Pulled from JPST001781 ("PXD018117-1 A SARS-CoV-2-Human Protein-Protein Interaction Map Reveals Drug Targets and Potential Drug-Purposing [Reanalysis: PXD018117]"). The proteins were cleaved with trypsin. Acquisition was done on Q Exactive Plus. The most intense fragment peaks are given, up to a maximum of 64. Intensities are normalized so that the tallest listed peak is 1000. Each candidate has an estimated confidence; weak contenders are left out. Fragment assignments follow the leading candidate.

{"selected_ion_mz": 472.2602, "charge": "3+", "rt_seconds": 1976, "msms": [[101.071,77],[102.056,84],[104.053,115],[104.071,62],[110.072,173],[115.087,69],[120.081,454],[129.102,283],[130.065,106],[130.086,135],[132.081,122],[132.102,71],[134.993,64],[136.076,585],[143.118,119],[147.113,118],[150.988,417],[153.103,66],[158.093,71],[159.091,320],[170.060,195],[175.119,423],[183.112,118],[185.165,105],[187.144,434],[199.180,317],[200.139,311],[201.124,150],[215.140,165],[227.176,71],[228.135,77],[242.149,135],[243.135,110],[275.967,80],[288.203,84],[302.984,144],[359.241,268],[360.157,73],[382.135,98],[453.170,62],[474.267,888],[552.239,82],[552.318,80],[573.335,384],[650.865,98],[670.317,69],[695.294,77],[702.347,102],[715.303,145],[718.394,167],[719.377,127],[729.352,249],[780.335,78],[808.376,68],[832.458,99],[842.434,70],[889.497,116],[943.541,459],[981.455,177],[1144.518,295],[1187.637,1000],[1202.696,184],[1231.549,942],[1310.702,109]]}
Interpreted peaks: imm(E) = 102.056; y1-NH3 = 158.093; y1 = 175.119; a2 = 200.139; b2 = 228.135; y2 = 288.203; y3 = 359.241; y4 = 474.267; y5 = 573.335; y11 2+ = 650.865; b6 = 729.352; b7 = 842.434; y10 = 1187.637
Rank 1: NLSREELVDALR
P(correct): 99%
Alternative assignments: none found
Mods: none
Elemental formula: C59H103N19O21
Precursor error: +0.8 ppm
Matched intensity: 31%
Bonds covered: 8 of 11
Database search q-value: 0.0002
Observed mass: 1413.759 Da
Order not shown by the fragments: S3-E6